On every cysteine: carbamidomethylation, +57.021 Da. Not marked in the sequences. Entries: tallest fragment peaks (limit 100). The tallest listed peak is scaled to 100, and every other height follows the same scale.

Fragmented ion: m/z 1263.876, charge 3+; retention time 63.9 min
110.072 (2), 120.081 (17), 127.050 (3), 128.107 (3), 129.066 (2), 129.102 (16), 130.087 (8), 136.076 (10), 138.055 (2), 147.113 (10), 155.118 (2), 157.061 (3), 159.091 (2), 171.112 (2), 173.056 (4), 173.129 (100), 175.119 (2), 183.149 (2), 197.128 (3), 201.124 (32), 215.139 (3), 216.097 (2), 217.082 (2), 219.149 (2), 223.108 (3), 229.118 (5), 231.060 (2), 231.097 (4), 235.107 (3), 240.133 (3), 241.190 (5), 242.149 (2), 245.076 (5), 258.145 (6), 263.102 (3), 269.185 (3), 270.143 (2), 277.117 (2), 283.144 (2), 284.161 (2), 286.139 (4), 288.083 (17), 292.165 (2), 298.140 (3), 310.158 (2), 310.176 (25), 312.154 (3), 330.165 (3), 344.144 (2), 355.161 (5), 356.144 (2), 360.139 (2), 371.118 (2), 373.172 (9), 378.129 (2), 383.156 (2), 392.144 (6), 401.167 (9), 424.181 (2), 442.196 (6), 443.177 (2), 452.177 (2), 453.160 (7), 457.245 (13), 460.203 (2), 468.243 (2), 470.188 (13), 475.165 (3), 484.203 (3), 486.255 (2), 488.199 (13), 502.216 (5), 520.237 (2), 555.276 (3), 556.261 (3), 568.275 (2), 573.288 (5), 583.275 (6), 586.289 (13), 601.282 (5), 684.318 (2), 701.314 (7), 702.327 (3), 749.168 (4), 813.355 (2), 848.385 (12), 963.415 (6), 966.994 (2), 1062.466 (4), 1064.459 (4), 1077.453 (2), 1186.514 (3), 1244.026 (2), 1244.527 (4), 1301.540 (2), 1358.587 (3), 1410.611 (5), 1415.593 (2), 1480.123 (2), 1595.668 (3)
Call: SLGDDLTEEDIDDMIRETDTDGSGFVDFDEFYK, 99%
Chemical formula: C162H237N37O66S | Monoisotopic mass: 3788.6047 Da | Intensity explained: 81% | Bond coverage: 21 of 32 | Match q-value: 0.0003 | Precursor neutral mass: 3788.606 Da
Ion assignments:
m/z 120.081: immonium F
m/z 129.102: y1-H2O
m/z 130.087: y1-NH3
m/z 136.076: immonium Y
m/z 147.113: y1
m/z 171.112: int(LG)
m/z 173.056: int(GD)
m/z 173.129: a2
m/z 197.128: int(LT-H2O)
m/z 201.124: b2
m/z 215.139: int(LT)
m/z 217.082: int(TD)
m/z 229.118: int(DL)
m/z 231.060: int(DD)
m/z 231.097: int(TE)
m/z 235.107: int(DF-CO)
m/z 240.133: b3-H2O
m/z 245.076: int(ED)
m/z 258.145: b3
m/z 263.102: int(DF)
m/z 277.117: int(EF)
m/z 286.139: int(LGD)
m/z 288.083: int(GDD)
m/z 292.165: y2-H2O
m/z 310.176: y2
m/z 312.154: int(DLT-H2O)
m/z 330.165: int(DLT)
m/z 344.144: int(DDL)
m/z 355.161: b4-H2O
m/z 360.139: int(TEE)
m/z 373.172: b4
m/z 378.129: int(DFD)
m/z 392.144: int(FDE)
m/z 401.167: int(LGDD)
m/z 457.245: y3
m/z 460.203: a5
m/z 470.188: b5-H2O
m/z 475.165: int(TEED)
m/z 488.199: b5
m/z 568.275: y4-H2O
m/z 573.288: a6
m/z 583.275: b6-H2O
m/z 586.289: y4
m/z 601.282: b6
m/z 684.318: b7-H2O
m/z 701.314: y5
m/z 702.327: b7
m/z 813.355: b8-H2O
m/z 848.385: y6
m/z 963.415: y7
m/z 1062.466: y8
m/z 1064.459: y18 2+
m/z 1186.514: y20 2+
m/z 1244.026: y21 2+
m/z 1244.527: y21 2+ 13C
m/z 1301.540: y22 2+
m/z 1410.611: y12
m/z 1415.593: y24 2+
m/z 1480.123: y25 2+

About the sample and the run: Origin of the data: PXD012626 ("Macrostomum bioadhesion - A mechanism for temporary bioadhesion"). The biological source of the sample is Macrostomum lignano. The sample: strain: DV1. Enzyme: trypsin. Data were collected with HCD fragmentation on Q Exactive.